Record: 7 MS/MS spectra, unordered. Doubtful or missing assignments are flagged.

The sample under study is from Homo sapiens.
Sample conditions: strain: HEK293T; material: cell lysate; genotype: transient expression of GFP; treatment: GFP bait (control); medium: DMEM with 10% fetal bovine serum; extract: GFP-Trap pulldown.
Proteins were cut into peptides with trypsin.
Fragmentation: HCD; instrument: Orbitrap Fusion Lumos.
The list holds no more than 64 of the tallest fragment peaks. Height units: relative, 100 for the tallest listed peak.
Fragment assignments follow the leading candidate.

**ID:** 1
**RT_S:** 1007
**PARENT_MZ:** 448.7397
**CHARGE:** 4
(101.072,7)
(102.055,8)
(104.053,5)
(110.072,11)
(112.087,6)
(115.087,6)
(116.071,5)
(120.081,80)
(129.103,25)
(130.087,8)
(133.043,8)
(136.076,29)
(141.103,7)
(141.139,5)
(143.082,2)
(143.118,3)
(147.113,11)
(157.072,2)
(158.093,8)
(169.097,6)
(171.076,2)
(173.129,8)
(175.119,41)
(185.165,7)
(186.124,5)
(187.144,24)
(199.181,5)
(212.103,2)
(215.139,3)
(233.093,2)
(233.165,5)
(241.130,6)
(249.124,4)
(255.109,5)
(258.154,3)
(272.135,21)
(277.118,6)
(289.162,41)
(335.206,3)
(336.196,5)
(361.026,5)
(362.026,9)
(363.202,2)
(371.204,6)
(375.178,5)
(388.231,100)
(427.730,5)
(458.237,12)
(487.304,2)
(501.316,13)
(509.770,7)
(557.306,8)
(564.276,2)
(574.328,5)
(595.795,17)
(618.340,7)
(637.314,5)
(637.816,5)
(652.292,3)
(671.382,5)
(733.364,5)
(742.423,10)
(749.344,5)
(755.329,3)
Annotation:
388.231  y3+
120.081  imm. F
289.162  y2+
175.119  y1+
187.144  int(TL-CO)
272.135  y2-NH3+
595.795  b10++
501.316  y4+
458.237  b4+
742.423  b6+
102.055  imm. E
158.093  y1-NH3+
557.306  b5+
509.770  b8++
277.118  int(FE)
112.087  imm. R-NH3
371.204  y3-NH3+
241.130  b2-NH3+
637.314  b11-H2O++
637.816  b11-H2O++ 13C
249.124  int(FE-CO)
258.154  b2+
215.139  int(TL)
363.202  b6-NH3++
Interpretation: TRAEVK[+57.0215]FEGDTLVNR, 75%
Precursor neutral mass: 1790.930 Da

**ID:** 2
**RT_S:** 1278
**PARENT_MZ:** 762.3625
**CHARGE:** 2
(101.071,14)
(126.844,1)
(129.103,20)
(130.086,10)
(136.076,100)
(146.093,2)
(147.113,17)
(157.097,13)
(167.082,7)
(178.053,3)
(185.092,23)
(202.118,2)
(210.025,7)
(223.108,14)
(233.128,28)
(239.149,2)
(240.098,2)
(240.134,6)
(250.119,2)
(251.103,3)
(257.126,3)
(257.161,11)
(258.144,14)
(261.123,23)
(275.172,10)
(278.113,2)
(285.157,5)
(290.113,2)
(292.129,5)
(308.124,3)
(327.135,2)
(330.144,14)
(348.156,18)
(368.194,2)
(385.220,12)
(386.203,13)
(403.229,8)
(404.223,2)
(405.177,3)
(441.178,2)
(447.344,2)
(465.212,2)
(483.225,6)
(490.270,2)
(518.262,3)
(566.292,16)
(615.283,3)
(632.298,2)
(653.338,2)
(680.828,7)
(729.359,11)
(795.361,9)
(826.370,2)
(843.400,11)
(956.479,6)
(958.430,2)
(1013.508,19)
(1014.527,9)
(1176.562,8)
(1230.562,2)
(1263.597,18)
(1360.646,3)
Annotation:
136.076  imm. Y
233.128  a2+
261.123  b2+
185.092  int(PS)
129.103  y1-H2O+
1013.508  y8+
348.156  b3+
1263.597  y10+
147.113  y1+
566.292  y4+
101.071  imm. Q
223.108  int(SY-CO)
258.144  y2-NH3+
330.144  b3-H2O+
157.097  int(PS-CO)
386.203  y3-NH3+
385.220  y3-H2O+
843.400  y6+
729.359  y5+
257.161  y2-H2O+
130.086  y1-NH3+
275.172  y2+
795.361  b7+
1176.562  y9+
403.229  y3+
680.828  y11++
167.082  int(PS-H2O)
956.479  y7+
285.157  int(GLN)
292.129  int(YQ)
518.262  int(PSYGL)
405.177  int(PSYG)
257.126  int(QQ)
308.124  int(SYG)
1360.646  y11+
251.103  int(SY)
250.119  int(NY-CO)
632.298  y10++
826.370  y6-NH3+
327.135  int(YY)
958.430  b8+
278.113  int(NY)
441.178  int(NYY)
290.113  int(SYG-H2O)
Interpretation: YPSYGLNYYQQK, 99%
Elemental formula: C72H98N16O21 | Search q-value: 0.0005 | Precursor neutral mass: 1522.710 Da

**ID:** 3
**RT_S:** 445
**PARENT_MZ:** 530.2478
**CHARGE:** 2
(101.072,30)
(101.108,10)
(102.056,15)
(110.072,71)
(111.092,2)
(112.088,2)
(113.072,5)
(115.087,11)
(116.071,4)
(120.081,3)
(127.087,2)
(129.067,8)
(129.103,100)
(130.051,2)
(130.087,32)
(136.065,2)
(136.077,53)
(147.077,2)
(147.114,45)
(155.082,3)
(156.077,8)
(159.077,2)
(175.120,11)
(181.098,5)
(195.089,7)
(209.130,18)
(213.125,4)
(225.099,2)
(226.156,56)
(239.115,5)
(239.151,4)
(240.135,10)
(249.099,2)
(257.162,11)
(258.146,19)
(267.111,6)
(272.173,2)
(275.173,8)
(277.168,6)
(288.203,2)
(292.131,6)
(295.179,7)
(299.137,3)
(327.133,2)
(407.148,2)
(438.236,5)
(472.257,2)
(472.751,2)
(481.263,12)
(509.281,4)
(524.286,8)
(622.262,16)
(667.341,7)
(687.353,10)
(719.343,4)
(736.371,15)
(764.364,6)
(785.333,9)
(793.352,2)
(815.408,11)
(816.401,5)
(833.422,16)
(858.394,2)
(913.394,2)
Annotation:
129.103  y1-H2O+
226.156  b2+
136.077  imm. Y
147.114  y1+
130.087  y1-NH3+
101.072  imm. Q
258.146  y2-NH3+
209.130  b2-NH3+
833.422  y8-H3PO4+
622.262  b6+
736.371  y7-H3PO4+
481.263  precursor-H3PO4++
257.162  y2-H2O+
815.408  b8-H3PO4+
687.353  b7-H3PO4+
101.108  a1+
785.333  b7+
275.173  y2+
524.286  b6-H3PO4+
667.341  y6+
295.179  b3-H3PO4+
267.111  b5-H2O++
292.131  int(YQ)
438.236  y3+
509.281  y4+
159.077  int(SA)
913.394  b8+
Interpretation: KPS[+79.9663]SAAYQK, 98%
Elemental formula: C43H71N12O17P | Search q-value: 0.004 | Precursor neutral mass: 1058.481 Da

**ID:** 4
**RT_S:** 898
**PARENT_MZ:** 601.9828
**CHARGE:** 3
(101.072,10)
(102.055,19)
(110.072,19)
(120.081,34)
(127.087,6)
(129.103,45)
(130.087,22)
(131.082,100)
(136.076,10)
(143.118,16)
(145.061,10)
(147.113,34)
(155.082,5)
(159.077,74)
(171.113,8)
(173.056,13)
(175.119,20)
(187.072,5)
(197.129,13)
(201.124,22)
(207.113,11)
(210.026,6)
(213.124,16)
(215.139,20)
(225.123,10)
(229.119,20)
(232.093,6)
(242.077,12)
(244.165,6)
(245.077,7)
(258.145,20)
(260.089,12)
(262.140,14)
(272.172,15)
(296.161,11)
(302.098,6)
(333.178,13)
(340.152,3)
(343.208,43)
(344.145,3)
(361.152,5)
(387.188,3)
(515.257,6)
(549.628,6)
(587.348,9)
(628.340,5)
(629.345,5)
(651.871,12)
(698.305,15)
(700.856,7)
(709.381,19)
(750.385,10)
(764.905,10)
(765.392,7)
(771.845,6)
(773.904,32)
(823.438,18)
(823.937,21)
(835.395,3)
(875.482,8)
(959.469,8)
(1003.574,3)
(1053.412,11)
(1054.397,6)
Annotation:
131.082  a2+
159.077  b2+
129.103  y1-H2O+
147.113  y1+
773.904  y14++
201.124  int(IS)
130.087  y1-NH3+
823.937  y15++ 13C
258.145  b3+
229.119  int(VE)
709.381  y13++
102.055  imm. E
823.438  y15++
143.118  int(AV-CO)
262.140  y2+
333.178  y3+
651.871  y12++
764.905  y14-H2O++
587.348  y11++
875.482  y8+
171.113  int(AV)
765.392  y14-NH3++
245.077  int(ED)
302.098  int(DEG)
187.072  int(EG)
1003.574  y9+
344.145  int(VED)
387.188  b4+
Interpretation: SAVEDEGLKGK[+28.0313]ISEADK, 85%
Elemental formula: C76H130N20O30 | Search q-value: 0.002 | Precursor neutral mass: 1802.927 Da

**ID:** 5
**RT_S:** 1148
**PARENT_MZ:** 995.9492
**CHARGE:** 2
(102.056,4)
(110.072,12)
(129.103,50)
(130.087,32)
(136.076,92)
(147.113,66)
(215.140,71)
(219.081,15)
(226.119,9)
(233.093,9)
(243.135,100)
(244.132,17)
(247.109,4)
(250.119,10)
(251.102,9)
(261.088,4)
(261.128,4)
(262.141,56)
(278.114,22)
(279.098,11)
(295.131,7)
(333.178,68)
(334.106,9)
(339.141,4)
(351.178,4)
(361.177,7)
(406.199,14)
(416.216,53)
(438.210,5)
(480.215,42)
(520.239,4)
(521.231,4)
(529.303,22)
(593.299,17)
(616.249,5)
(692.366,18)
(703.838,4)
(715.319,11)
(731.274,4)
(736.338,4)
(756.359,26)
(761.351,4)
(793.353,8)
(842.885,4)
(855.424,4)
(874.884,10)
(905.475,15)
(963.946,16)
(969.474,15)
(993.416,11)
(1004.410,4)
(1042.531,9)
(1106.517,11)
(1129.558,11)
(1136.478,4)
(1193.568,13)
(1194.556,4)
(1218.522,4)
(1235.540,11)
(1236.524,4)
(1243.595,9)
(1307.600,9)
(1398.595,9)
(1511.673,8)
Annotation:
243.135  b2+
136.076  imm. Y
215.140  a2+
333.178  y3+
147.113  y1+
262.141  y2+
416.216  y4-CH4SO+
129.103  y1-H2O+
480.215  y4+
130.087  y1-NH3+
756.359  y6+
529.303  y5-CH4SO+
278.114  int(YN)
692.366  y6-CH4SO+
244.132  y2-H2O+
593.299  y5+
963.946  precursor-CH4SO++
969.474  y8+
219.081  int(M[+15.9949]A)
905.475  y8-CH4SO+
406.199  b3+
1193.568  y10+
110.072  imm. H
1235.540  b10+
279.098  int(YN[+0.9840])
874.884  y14++
250.119  int(YN-CO)
251.102  int(YN[+0.9840]-CO)
1307.600  y11+
334.106  int(M[+15.9949]AD)
1398.595  b11+
1042.531  y9-CH4SO+
793.353  y13++
1511.673  b12+
438.210  int(SHNV)
842.885  y14-CH4SO++
1218.522  b10-NH3+
521.231  b4+
102.056  imm. E
339.141  int(NSH)
351.178  int(HNV)
261.128  int(IM[+15.9949])
1136.478  b9+
761.351  y13-CH4SO++
855.424  y7+
1004.410  b8-H2O+
Interpretation: LEYN[+0.9840]YNSHNVYIM[+15.9949]ADK, 55% or LEYNYN[+0.9840]SHNVYIM[+15.9949]ADK, 35%
Precursor neutral mass: 1989.884 Da

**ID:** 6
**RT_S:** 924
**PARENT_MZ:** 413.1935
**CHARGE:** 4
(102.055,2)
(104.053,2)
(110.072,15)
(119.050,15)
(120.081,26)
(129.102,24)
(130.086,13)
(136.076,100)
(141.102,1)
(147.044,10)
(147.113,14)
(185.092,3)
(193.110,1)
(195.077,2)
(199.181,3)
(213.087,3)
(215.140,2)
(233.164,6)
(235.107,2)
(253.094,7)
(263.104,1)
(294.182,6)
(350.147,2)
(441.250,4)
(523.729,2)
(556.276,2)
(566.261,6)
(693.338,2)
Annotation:
136.076  imm. Y
120.081  imm. F
129.102  y1-H2O+
110.072  imm. H
147.113  y1+
130.086  y1-NH3+
253.094  int(DH)
294.182  y2+
441.250  y3+
185.092  int(PD-CO)
213.087  int(PD)
350.147  int(PDH)
556.276  y4+
235.107  int(DF-CO)
104.053  imm. M
693.338  y5+
263.104  int(DF)
Interpretation: YPDHMK[+57.0215]QHDFFK, 20% or YPDH[+57.0215]MKQHDFFK, 15% or YPDHM[+57.0215]KQHDFFK, 5%
Precursor neutral mass: 1648.745 Da

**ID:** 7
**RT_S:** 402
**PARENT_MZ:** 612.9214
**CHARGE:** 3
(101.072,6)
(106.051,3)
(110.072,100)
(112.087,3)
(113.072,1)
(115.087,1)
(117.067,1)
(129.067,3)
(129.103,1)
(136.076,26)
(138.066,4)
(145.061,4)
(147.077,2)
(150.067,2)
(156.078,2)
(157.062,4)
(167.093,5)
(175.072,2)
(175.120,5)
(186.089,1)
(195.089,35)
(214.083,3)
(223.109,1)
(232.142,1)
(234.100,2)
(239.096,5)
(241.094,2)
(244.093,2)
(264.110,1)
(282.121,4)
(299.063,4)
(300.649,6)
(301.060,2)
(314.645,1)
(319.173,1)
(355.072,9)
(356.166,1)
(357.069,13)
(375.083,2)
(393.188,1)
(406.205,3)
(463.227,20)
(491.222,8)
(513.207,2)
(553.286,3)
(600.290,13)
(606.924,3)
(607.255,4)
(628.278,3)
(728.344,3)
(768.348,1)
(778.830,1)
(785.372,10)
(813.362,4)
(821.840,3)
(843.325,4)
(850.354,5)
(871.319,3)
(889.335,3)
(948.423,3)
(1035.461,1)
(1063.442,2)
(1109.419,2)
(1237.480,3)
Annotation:
110.072  imm. H
195.089  b2+
136.076  imm. Y
463.227  y5+
600.290  y6+
785.372  y8+
300.649  y6++
101.072  imm. Q
175.120  y1+
167.093  a2+
850.354  y18++
607.255  precursor-NH3+++
282.121  b3+
145.061  int(GS)
157.062  int(SS-H2O)
406.205  y4+
1237.480  b13+
606.924  precursor-H2O+++
948.423  y9+
871.319  b10-H2O+
821.840  y17++
889.335  b10+
112.087  imm. R-NH3
728.344  y7+
175.072  int(SS)
147.077  int(SS-CO)
1109.419  b12+
513.207  b6+
117.067  int(GS-CO)
1035.461  y10+
356.166  y7-NH3++
186.089  int(GQ)
319.173  y3+
393.188  y8++
264.110  b3-H2O+
223.109  y5-H2O++
768.348  y8-NH3+
Interpretation: HGSSSGS[+27.9949]SSSYGQHGSGSR, 25% or HGSSSGSS[+27.9949]SSYGQHGSGSR, 25% or HGSSSGSSS[+27.9949]SYGQHGSGSR, 25% or HGSSSGSSSS[+27.9949]YGQHGSGSR, 5%
Precursor neutral mass: 1835.742 Da